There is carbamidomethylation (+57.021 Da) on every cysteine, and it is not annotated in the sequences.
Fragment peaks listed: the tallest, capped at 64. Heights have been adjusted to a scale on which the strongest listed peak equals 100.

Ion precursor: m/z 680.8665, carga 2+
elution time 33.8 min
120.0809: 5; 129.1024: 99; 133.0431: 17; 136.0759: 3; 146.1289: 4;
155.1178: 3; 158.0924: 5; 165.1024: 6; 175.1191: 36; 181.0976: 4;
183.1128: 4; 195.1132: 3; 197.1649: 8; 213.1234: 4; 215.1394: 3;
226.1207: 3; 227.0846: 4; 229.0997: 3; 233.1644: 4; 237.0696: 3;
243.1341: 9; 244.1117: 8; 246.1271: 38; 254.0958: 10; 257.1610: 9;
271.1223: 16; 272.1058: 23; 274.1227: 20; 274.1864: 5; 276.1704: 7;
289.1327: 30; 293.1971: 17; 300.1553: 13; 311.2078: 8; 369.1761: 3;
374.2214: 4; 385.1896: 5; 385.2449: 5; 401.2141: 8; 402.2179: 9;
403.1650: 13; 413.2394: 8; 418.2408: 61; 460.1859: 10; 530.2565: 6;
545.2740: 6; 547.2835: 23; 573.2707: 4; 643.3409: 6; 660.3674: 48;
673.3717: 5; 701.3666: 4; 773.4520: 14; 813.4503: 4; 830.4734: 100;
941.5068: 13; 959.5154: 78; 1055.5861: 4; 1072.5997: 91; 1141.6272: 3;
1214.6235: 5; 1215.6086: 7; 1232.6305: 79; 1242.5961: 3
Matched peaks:
175.12,y1 +R
274.19,y2 +V
418.24,y4 +GS
547.28,y5 +E
660.37,y6 +L
773.45,y7 +I
830.47,y8 +G
959.52,y9 +E
1072.60,y10 +L
1232.63,y11 +C
289.13,b2 +KC
402.22,b3 +L
701.37,b6 +EGI
158.09,y1-NH3
257.16,y2-NH3
401.21,y4-NH3
530.26,y5-NH3
643.34,y6-NH3
813.45,y8-NH3
941.51,y9-H2O
1214.62,y11-H2O
1215.61,y11-NH3
271.12,b2-H2O
272.11,b2-NH3
385.19,b3-NH3
374.22,a3
673.37,a6
215.14,internal-LE-CO
243.13,internal-LE
246.13,internal-CL-CO
274.12,internal-CL
300.16,internal-LEG
403.17,internal-CLE
413.24,internal-LEGI
460.19,internal-CLEG
133.04,imm C(cam)
Peptide call: KCLEGILEGSVR (prob. 0.99)
Modifications: only the fixed ones | Theoretical neutral mass: 1359.7180 Da | Intensity explained: 77% | Bonds covered: 10 of 11 | Neutral mass: 1359.718 Da

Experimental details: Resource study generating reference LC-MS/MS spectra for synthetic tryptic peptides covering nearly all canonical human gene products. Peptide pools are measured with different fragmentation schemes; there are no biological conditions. Sample details: run type: standard. The peptide ions were fragmented by HCD. Source: synthetic peptides.